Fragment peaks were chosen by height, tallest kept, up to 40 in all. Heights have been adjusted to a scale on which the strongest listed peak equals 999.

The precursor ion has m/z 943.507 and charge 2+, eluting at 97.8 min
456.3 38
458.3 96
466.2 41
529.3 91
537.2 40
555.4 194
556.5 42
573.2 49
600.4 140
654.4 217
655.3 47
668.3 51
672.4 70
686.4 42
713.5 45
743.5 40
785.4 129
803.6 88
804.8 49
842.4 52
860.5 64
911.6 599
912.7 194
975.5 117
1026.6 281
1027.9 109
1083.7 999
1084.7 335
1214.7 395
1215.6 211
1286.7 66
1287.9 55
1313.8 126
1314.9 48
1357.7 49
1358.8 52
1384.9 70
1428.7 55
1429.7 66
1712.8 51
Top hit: SVVSEAVMGDPTLAAGLLR (prob. 0.99)
Modifications: none; Formula: C81H140N22O27S; Theoretical neutral mass: 1884.9979 Da; Matched intensity: 91%; Source protein: Peroxidase (LOC123160071, A0A3B6SM51); Order not shown by the fragments: S1-E5, P11-T12, G16-R19
What each peak is:
- 1083.7: y11
- 911.6: y9
- 1214.7: y12
- 1084.7: y11 iso1
- 1026.6: y10
- 654.4: b7-H2O
- 1215.6: y12 iso1
- 555.4: b6-H2O
- 912.7: y9 iso1
- 600.4: y6
- 785.4: b8-H2O
- 1313.8: y13
- 975.5: b10
- 458.3: y4
- 529.3: y5
- 803.6: b8
- 672.4: b7
- 1384.9: y14
- 1286.7: b13
- 860.5: b9
- 1287.9: b13 iso1
- 1428.7: b15
- 842.4: b9-H2O
- 573.2: b6
- 804.8: b8 iso1
- 1357.7: b14
- 1314.9: y13 iso1
- 655.3: b7-H2O iso1
- 713.5: y7
- 556.5: b6-H2O iso1
- 456.3: y9^2

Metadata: The study's record names Triticum aestivum and [Pennisetum] glaucum subsp. monodii. Conditions of this sample: extract: total protein, SDS-PAGE pre-fractionated, in-gel tryptic digest. Cleavage enzyme: trypsin. Setup: LTQ Orbitrap Elite, CID. Fragment tolerance: 0.5 m/z.